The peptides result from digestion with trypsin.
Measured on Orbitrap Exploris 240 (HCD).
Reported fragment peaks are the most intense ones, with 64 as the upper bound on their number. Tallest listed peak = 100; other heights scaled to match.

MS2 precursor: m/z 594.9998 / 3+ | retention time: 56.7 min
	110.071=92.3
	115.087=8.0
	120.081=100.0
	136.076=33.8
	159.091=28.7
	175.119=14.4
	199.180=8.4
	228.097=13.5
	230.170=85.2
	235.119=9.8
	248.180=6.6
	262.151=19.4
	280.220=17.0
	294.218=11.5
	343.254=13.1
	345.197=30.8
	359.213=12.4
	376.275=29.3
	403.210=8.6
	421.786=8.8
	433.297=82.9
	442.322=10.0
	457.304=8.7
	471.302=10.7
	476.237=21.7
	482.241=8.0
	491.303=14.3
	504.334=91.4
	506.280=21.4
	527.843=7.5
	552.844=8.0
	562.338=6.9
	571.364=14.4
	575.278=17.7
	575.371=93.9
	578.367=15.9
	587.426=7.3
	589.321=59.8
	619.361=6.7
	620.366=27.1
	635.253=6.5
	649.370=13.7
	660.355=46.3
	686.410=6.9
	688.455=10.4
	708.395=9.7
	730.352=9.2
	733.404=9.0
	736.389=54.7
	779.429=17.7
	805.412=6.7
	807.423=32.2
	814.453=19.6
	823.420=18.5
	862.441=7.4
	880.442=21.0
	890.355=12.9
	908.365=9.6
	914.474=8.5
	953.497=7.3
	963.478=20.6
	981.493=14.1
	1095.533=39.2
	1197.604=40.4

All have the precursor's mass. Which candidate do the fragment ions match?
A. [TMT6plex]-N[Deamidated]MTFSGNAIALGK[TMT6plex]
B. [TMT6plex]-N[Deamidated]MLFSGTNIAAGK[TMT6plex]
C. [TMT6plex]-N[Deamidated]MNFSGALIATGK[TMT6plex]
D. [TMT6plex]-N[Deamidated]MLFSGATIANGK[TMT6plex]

Answer: B
b and y ions matched to peaks: 4 for A, 13 for B, 4 for C and 8 for D.

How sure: confident
Ion assignments: 376.28 [y1], 433.30 [y2], 504.33 [y3], 575.37 [y4], 688.46 [y5], 345.20 [b1], 476.24 [b2], 589.32 [b3], 736.39 [b4], 823.42 [b5], 880.44 [b6], 981.49 [b7], 1095.53 [b8], 805.41 [b5-H2O], 963.48 [b7-H2O], 708.40 [a4], 953.50 [a7], 120.08 [imm. F], 230.17 [intact tag]